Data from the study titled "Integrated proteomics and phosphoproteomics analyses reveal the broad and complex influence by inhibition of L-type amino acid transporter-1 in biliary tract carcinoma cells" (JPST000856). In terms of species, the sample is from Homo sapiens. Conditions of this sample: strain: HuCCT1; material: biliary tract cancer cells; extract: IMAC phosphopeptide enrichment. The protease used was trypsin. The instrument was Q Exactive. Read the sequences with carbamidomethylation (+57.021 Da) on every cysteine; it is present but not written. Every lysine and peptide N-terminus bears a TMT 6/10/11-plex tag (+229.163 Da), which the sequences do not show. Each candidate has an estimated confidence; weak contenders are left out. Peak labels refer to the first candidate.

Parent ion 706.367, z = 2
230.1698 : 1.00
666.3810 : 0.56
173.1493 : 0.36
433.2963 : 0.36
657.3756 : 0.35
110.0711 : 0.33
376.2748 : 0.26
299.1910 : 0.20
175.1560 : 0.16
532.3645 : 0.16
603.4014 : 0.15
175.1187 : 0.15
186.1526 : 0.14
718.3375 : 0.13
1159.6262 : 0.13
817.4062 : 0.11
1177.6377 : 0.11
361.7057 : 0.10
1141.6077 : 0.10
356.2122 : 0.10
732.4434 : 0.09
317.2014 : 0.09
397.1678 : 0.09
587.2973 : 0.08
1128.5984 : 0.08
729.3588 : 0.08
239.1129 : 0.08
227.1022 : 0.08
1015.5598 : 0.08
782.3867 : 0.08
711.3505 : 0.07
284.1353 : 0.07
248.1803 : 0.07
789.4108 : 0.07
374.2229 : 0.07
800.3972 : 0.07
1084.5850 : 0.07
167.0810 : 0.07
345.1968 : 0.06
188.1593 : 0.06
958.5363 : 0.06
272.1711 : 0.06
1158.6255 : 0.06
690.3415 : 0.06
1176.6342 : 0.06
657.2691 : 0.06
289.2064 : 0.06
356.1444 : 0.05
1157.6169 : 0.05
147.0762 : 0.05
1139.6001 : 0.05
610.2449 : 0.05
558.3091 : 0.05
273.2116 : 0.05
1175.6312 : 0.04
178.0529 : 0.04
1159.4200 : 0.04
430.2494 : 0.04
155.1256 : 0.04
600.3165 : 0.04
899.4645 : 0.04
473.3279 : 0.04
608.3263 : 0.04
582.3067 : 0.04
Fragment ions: 376.2748 is y1 +K; 433.2963 is y2 +G; 532.3645 is y3 +V; 603.4014 is y4 +A; 732.4434 is y5 +E; 958.5363 is y7 +PE; 1015.5598 is y8 +G; 397.1678 is b1 +S(+79.97); 356.2122 is b2-H3PO4; 582.3067 is b4-H3PO4; 711.3505 is b5-H3PO4; 782.3867 is b6-H3PO4; 657.3756 is p-H3PO4 2+; 356.1444 is int(PEE); 230.1698 is intact tag
Interpretation: S(+79.97)GPEEAVGK 99%
Modifications: phosphorylation on S1; Intensity explained: 39%; Bonds covered: 7 of 8; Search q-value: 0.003; Source protein: Nucleolar protein 56 (NOP56, O00567); Species: Homo sapiens; Measured neutral mass: 1410.719 Da; Termini: one end was not made by the enzyme; Residues the ladder does not order: P3-E4